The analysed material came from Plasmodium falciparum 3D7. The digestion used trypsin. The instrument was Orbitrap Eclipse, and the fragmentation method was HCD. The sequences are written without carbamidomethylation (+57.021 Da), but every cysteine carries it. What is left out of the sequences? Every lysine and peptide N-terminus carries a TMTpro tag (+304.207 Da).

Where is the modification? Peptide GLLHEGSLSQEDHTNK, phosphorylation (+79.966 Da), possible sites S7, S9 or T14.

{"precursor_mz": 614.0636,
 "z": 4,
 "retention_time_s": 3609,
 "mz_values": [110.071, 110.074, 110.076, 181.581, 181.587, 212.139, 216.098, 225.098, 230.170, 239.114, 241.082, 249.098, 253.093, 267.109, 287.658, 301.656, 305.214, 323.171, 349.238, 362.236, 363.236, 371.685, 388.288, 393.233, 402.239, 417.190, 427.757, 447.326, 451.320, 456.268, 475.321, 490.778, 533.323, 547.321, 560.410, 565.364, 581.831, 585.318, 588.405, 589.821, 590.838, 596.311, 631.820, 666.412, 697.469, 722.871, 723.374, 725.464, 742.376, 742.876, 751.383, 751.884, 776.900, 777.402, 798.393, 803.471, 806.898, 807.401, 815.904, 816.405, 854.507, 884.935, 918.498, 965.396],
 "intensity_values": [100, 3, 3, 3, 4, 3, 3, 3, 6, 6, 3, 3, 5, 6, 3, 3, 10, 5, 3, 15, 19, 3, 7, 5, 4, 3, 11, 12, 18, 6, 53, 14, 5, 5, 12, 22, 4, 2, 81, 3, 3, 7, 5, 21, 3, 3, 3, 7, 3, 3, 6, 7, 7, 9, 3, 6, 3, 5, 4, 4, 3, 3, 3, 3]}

The site of modification is S7; the peptide is GLLHEGS(+79.97)LSQEDHTNK. Evidence: b8 2+ at 596.311 and y8 2+ at 631.820. Fits S7. Does not fit S9. For b8 2+ at 596.311, y3 at 666.412 and y4 at 803.471, S7 gives a match and placement on T14 gives none.

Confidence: 99%
Explained peaks:
110.071 → H immonium
216.098 → internal SQ
225.098 → internal DH-CO
239.114 → internal HT
249.098 → internal HE-H2O
253.093 → internal DH
267.109 → internal HE
305.214 → tag ion
362.236 → b1
363.236 → b4 2+
393.233 → y4-H2O 2+
402.239 → y4 2+
427.757 → b5 2+
447.326 → a2
451.320 → y1
456.268 → b6 2+
475.321 → b2
490.778 → b7-H3PO4 2+
547.321 → b8-H3PO4 2+
560.410 → a3
565.364 → y2
588.405 → b3
590.838 → b9-H3PO4 2+
596.311 → b8 2+
631.820 → y8 2+
666.412 → y3
697.469 → a4
722.871 → y10-H3PO4 2+
723.374 → y10-H3PO4 2+ M+1
725.464 → b4
751.383 → y11-H3PO4 2+
751.884 → y11-H3PO4 2+ M+1
776.900 → b12-H3PO4 2+
777.402 → b12-H3PO4 2+ M+1
803.471 → y4
815.904 → y12-H3PO4 2+
816.405 → y12-H3PO4 2+ M+1
854.507 → b5
918.498 → y5